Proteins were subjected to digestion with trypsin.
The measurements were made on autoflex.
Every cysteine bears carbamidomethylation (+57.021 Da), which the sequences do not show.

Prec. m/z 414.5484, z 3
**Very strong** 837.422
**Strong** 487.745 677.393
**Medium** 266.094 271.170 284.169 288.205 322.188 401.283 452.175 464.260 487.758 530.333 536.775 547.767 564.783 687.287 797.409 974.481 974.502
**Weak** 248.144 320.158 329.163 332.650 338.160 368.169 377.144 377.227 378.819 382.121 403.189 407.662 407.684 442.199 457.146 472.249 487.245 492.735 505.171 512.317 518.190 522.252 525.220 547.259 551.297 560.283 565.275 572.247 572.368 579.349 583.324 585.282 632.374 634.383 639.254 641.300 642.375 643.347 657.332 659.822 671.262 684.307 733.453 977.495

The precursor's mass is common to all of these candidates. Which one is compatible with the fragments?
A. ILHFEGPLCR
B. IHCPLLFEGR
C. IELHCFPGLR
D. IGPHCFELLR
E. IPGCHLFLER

Select D (IGPHCFELLR). b and y ions that find a matching peak: 1 for A, 1 for B, 2 for C, 8 for D and 4 for E.

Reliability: secure
Assignments: y2-NH3 = 271.170; y2 = 288.205; y3 = 401.283; y7++ = 487.745; y4-H2O = 512.317; y4 = 530.333; y9++ = 564.783; y5 = 677.393; y6 = 837.422; y7 = 974.481